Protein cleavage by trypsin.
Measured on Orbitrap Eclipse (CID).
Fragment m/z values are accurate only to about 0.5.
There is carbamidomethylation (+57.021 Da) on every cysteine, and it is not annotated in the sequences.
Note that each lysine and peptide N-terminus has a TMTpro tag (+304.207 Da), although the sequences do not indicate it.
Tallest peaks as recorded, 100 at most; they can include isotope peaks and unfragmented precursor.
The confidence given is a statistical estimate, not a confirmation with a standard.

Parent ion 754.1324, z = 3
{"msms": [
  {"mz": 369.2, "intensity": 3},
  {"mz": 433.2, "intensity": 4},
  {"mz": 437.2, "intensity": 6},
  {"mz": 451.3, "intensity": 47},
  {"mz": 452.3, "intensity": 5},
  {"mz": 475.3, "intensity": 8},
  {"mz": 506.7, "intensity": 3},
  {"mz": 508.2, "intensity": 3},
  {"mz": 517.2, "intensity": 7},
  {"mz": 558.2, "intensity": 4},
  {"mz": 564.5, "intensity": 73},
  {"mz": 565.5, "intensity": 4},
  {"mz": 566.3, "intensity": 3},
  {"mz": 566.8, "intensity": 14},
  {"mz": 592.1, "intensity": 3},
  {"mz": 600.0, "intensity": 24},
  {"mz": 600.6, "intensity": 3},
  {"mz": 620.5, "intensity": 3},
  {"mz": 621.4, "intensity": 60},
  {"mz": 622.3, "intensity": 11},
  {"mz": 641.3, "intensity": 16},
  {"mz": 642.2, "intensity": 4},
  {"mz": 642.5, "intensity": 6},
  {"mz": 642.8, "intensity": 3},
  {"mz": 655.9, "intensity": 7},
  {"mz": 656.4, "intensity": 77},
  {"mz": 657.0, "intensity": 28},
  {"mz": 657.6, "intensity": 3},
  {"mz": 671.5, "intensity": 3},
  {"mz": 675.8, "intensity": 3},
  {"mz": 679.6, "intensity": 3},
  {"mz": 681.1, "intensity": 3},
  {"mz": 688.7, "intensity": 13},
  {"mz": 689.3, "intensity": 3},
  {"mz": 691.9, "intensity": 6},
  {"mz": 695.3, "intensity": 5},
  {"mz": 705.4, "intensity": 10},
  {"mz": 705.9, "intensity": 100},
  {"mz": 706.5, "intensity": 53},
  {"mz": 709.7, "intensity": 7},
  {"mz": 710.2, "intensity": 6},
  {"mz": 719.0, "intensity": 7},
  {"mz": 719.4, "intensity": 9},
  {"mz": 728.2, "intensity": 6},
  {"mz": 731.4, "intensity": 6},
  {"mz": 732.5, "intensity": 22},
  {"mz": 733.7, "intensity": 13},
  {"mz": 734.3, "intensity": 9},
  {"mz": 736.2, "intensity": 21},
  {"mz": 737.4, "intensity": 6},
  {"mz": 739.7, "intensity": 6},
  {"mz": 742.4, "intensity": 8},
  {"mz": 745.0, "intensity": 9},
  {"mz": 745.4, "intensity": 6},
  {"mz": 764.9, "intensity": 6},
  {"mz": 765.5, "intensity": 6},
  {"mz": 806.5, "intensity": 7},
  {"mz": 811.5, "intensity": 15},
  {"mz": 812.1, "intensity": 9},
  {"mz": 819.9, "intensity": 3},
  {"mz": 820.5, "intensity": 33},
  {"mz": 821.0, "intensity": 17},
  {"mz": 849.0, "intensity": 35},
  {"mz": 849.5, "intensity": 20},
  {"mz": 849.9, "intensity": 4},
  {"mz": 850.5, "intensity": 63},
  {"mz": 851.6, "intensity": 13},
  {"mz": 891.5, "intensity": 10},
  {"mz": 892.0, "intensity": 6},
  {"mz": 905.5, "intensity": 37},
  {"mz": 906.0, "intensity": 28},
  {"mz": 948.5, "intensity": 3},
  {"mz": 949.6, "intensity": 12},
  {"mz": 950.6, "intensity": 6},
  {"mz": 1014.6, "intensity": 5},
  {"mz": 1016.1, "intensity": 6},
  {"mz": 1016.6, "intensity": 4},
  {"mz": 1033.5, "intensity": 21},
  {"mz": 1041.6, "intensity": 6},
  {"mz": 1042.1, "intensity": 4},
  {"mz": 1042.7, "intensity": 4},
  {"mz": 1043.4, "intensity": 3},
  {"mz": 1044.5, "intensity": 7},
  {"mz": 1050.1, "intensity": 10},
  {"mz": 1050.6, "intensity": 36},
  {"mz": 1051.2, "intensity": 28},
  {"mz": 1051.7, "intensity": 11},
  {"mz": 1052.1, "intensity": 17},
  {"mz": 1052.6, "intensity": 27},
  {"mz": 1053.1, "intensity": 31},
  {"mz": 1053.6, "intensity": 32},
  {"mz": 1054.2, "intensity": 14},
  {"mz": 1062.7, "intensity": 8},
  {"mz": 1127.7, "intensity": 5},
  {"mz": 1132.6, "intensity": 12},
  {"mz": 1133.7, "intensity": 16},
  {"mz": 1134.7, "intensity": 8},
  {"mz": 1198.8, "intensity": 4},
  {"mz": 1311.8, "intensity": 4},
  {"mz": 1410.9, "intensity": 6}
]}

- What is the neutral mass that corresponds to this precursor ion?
  Neutral mass = 3 × (m/z − 1.00728) = 2259.375 Da.

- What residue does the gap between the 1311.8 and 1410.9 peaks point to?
  Here the gap is 99.1, a match for valine (V) with its residue mass of 99.1.

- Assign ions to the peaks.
  y1 = 451.3; y1+i = 452.3; y6^2 = 475.3; y2 = 564.5; y2+i = 565.5; b5^2 = 600.0; y3 = 621.4; y3+i = 622.3; b6^2 = 656.4; b7^2 = 705.9; y4-NH3 = 732.5; y4-NH3+i = 733.7; b9-H2O^2 = 811.5; b9^2 = 820.5; b10^2 = 849.0; y5 = 850.5; y5+i = 851.6; b11^2 = 905.5; y6 = 949.6; y6+i = 950.6; y7 = 1062.7; b4 = 1127.7; y8 = 1133.7; y8+i = 1134.7; b5 = 1198.8; b6 = 1311.8; b7 = 1410.9

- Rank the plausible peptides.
  KQFDALVTQGIK (prob. 99%)

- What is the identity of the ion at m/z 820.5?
  The ion at m/z 820.5 is b9^2, corresponding to the first 9 residues (KQFDALVTQ), charge 2+.

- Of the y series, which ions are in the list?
  y1, y2, y3, y5, y6, y7 and y8.

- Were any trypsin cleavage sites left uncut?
  Cleavage did not occur after K1; the total is 1.

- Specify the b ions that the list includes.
  b4, b5, b6, b7, b9, b10 and b11.